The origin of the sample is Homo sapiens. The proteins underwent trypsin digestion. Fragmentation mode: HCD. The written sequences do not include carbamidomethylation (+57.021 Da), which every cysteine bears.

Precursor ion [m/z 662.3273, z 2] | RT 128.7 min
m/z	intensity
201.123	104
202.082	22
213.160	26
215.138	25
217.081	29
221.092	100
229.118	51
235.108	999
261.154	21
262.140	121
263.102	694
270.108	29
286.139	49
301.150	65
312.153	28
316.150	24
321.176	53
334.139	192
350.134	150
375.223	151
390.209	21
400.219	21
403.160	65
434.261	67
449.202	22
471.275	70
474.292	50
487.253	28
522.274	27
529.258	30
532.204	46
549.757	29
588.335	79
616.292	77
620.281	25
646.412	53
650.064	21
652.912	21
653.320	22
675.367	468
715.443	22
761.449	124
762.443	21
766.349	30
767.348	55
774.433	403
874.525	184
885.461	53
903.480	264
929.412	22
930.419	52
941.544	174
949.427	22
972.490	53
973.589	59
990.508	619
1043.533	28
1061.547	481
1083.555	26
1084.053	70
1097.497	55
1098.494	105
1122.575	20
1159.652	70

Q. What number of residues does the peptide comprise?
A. Length: 12 residues.

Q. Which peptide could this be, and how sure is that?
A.
  DFASEVSNVLN[Deamidated]K (almost certain, 99%)

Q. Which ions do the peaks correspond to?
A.
  201.123 int EV-CO
  202.082 int SN
  213.160 int VL
  217.081 int SE
  229.118 int EV
  235.108 a2
  262.140 y2
  263.102 b2
  301.150 int VSN
  316.150 int SEV
  334.139 b3
  375.223 y3
  400.219 int VSNV
  403.160 b4-H2O
  474.292 y4
  522.274 y10-H2O++
  532.204 b5-H2O
  588.335 y5
  653.320 precursor-H2O++
  675.367 y6
  774.433 y7
  885.461 y8-H2O
  903.480 y8
  949.427 b9
  972.490 y9-H2O
  990.508 y9
  1043.533 y10-H2O
  1061.547 y10